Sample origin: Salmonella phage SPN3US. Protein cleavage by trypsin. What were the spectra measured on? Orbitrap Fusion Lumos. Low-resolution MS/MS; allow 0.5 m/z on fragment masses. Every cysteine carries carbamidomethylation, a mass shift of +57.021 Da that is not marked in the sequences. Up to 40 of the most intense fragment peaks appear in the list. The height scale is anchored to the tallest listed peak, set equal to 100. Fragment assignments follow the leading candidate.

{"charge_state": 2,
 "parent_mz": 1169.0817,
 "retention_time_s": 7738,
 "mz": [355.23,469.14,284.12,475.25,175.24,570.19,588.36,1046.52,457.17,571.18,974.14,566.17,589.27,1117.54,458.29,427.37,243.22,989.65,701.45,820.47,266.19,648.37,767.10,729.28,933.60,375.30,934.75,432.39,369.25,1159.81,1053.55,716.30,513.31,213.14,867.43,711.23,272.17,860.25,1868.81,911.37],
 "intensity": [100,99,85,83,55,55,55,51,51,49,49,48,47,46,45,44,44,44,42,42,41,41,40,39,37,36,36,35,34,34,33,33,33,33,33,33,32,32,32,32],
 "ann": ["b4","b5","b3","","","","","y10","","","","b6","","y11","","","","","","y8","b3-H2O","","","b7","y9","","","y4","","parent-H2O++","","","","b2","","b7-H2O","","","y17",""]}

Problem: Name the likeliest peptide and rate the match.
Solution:
#1 DPAANPYLCFAALLM(ox)AGLDGIK	0.99

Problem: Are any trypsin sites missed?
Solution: No, none.

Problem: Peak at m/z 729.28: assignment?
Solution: The peak at m/z 729.28 comes from b7, that is, the first 7 residues (DPAANPY), charge 1+.